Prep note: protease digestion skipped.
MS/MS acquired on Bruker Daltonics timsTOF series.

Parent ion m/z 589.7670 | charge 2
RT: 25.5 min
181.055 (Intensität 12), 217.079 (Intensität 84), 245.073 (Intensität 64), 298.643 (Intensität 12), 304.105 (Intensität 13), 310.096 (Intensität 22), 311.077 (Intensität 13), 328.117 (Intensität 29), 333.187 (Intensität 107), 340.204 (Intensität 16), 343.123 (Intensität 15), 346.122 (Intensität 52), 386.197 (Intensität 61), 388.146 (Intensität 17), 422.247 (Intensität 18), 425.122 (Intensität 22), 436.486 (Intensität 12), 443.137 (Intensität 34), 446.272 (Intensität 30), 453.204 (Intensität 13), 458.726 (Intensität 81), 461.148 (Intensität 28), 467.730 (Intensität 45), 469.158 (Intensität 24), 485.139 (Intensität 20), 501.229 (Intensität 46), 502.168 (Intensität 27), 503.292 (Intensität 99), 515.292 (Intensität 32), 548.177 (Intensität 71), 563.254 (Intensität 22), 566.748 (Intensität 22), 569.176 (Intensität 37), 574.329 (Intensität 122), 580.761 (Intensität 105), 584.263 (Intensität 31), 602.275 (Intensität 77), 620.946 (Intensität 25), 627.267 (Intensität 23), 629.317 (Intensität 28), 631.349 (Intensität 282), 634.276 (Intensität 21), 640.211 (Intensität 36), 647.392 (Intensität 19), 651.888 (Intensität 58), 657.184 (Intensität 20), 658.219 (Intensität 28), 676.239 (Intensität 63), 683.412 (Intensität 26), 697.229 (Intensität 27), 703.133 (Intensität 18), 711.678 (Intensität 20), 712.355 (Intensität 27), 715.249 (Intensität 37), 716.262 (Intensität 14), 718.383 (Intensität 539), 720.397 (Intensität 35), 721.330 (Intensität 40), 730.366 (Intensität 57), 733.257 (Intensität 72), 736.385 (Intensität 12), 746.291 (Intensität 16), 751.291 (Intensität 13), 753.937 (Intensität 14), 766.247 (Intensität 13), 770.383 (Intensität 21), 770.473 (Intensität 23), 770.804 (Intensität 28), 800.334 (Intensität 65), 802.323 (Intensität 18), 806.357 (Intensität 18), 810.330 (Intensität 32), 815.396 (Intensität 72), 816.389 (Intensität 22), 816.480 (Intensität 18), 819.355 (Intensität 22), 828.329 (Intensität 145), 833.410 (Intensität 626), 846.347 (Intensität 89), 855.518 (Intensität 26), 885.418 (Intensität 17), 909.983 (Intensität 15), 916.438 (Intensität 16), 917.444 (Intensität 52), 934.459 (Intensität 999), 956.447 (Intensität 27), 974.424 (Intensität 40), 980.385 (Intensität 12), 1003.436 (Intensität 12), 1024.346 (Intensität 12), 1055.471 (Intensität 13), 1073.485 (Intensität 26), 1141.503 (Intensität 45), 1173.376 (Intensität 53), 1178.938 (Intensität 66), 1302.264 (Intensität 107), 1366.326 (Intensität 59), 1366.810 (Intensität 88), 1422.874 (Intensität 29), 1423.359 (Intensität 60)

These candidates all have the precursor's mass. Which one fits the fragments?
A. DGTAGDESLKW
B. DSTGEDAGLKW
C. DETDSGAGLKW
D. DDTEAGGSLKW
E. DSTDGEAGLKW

Option C. Ion types: b and y; matched: 6 for A, 9 for B, 17 for C, 7 for D and 9 for E.

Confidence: 99%
Interpreted peaks:
* 217.079 = a2
* 245.073 = b2
* 333.187 = y2
* 346.122 = b3
* 443.137 = b4-H2O
* 446.272 = y3
* 458.726 = y9-H2O++
* 461.148 = b4
* 467.730 = y9++
* 503.292 = y4
* 548.177 = b5
* 574.329 = y5
* 580.761 = precursor-H2O++
* 631.349 = y6
* 658.219 = b7-H2O
* 676.239 = b7
* 715.249 = b8-H2O
* 716.262 = b8-H2O 13C
* 718.383 = y7
* 733.257 = b8
* 815.396 = y8-H2O
* 816.389 = y8-NH3
* 828.329 = b9-H2O
* 833.410 = y8
* 846.347 = b9
* 916.438 = y9-H2O
* 934.459 = y9
* 974.424 = b10